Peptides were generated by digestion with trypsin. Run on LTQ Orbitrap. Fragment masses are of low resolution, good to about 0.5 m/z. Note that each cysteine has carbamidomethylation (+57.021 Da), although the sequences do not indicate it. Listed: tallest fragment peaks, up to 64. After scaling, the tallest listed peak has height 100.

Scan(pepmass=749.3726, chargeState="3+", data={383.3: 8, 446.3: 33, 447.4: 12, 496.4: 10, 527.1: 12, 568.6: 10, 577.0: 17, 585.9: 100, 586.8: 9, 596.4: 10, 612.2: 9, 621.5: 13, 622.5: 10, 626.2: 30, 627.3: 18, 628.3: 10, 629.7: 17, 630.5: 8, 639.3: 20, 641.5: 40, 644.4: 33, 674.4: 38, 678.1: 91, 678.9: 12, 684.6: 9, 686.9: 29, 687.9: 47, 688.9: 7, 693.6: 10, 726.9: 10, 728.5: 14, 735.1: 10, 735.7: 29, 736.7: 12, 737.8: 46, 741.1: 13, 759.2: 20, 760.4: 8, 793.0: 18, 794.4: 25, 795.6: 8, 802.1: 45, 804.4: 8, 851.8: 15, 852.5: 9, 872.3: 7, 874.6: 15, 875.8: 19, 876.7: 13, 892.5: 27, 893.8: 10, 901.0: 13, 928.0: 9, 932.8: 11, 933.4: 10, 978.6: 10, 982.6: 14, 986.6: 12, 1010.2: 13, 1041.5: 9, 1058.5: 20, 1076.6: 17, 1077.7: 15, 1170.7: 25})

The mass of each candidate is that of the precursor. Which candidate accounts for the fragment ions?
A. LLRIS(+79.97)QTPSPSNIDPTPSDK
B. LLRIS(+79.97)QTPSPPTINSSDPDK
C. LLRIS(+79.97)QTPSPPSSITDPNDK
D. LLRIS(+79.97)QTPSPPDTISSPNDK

A
b and y ions matched to peaks: 22 for A, 14 for B, 17 for C and 16 for D.

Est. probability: 0.85
Also possible: LLRISQT(+79.97)PSPSNIDPTPSDK (0.10)
Fragment assignments, taking the likeliest candidate: {"b3": 383.3, "y4": 446.3, "y4 iso1": 447.4, "b4": 496.4, "y11(2+)": 585.9, "y6": 644.4, "y18(3+)": 674.4, "y13(2+)": 678.1, "b12(2+)": 687.9, "b6-H3PO4": 693.6, "y14(2+)": 728.5, "b14(2+)": 802.1, "y8": 872.3, "b7": 892.5, "y17(2+)": 932.8, "b9-H3PO4": 978.6, "y9": 986.6, "b9": 1076.6, "y11": 1170.7}